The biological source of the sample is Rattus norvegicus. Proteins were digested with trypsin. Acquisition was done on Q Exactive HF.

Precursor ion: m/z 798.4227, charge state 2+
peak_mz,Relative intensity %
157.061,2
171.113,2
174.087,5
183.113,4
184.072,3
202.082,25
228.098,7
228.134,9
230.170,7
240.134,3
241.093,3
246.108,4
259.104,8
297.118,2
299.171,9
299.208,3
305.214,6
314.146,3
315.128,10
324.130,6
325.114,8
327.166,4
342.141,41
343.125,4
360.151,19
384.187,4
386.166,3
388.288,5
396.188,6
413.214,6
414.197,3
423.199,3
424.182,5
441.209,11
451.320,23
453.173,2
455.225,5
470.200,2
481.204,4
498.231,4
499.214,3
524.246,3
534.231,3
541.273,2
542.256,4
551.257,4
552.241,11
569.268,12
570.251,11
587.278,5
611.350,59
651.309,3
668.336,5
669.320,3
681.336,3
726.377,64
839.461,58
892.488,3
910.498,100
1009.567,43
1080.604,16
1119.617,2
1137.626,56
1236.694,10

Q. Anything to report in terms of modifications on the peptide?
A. Modified: yes (carbamidomethylation on C12 and a TMTpro tag on K13).

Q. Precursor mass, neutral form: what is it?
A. Mass (neutral) 1594.831 Da, computed as (m/z − 1.00728) × 2.

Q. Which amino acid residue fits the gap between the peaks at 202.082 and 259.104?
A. Observed difference: 57.022. Matching residue: glycine (G). Residue mass: 57.021.

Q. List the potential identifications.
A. {"NSGTVGAVALDC[Carbamidomethyl]K[TMTpro]": "99%"}

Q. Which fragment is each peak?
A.
mz,ion
451.320,y1
611.350,y2
726.377,y3
839.461,y4
910.498,y5
1009.567,y6
1080.604,y7
1137.626,y8
1236.694,y9
202.082,b2
259.104,b3
360.151,b4
587.278,b7
892.488,y5-H2O
1119.617,y8-H2O
184.072,b2-H2O
241.093,b3-H2O
342.141,b4-H2O
343.125,b4-NH3
441.209,b5-H2O
498.231,b6-H2O
499.214,b6-NH3
569.268,b7-H2O
570.251,b7-NH3
668.336,b8-H2O
669.320,b8-NH3
174.087,a2
171.113,internal AV
228.098,internal SGT-H2O
228.134,internal VGA
246.108,internal SGT
299.171,internal GAVA
305.214,cleaved tag

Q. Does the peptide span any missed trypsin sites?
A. None were missed.

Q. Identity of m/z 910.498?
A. The ion y5 accounts for m/z 910.498: the last 5 residues (ALDCK), charge 1+.

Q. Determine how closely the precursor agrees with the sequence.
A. Calculated m/z 798.4227 implies an error of -0.1 ppm.

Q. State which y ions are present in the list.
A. y1, y2, y3, y4, y5, y6, y7, y8 and y9.